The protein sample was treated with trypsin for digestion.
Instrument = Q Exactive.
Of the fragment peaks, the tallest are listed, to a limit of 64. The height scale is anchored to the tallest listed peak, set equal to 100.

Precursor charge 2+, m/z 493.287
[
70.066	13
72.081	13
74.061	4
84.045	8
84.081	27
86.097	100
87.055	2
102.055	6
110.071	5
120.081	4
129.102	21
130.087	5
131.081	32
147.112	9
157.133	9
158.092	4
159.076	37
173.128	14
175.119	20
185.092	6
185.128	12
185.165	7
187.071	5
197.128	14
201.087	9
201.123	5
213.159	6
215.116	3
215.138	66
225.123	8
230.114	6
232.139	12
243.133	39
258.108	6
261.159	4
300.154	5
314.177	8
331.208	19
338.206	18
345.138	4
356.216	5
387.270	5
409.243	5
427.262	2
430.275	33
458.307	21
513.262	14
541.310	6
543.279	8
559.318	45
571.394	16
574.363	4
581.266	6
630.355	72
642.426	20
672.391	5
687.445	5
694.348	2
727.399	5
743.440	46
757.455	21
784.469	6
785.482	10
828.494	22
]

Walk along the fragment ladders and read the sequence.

With a charge of 2+, the precursor at m/z 493.287 amounts to 984.559 Da as a neutral molecule.

y ions in order from the C-terminus, measured from water plus a proton (19.018):
y1 175.119: +156.101 = R
y2 232.139: +57.020 = G
y3 331.208: +99.069 = V
y4 430.275: +99.067 = V
y5 559.318: +129.043 = E
y6 630.355: +71.037 = A
y7 743.440: +113.085 = L/I
The whole peptide (MH+) lies 242.13 above the last y ion, matching maybe E + L/I, or K + N; order not shown

From a start of one proton (1.007), the b ions read from the N-terminal end:
b2 243.133: +242.126 = maybe E + L/I, or K + N; order not shown
b3 356.216: +113.083 = L/I

Partial sequence: <gap 242.126>LAEVVGR. Leu and Ile weigh the same, so both are written L.

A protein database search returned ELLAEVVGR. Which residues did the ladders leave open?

EL accounts for the 242.126 gap (calc. 242.127).
Peptide mass: 984.560 Da (calculated).

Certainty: 99%
Peak assignments: [(72.081, "immonium V"), (84.045, "immonium E-H2O"), (86.097, "immonium L/I"), (102.055, "a1"), (157.133, "internal LA-CO"), (158.092, "y1-NH3"), (175.119, "y1"), (185.128, "internal LA"), (201.087, "internal AE"), (215.116, "y2-NH3"), (215.138, "a2"), (225.123, "b2-H2O"), (232.139, "y2"), (243.133, "b2"), (300.154, "internal AEV"), (331.208, "y3"), (338.206, "b3-H2O"), (356.216, "b3"), (409.243, "b4-H2O"), (430.275, "y4"), (541.310, "y5-H2O"), (559.318, "y5"), (630.355, "y6"), (743.440, "y7")]
Apparently also in the isolation window: SAADALAVLR (2+), giving b2 159.076, b3 230.114, b4 345.138, y3 387.270, y4 458.307, y5 571.394, y6 642.426, y7 757.455, y8 828.494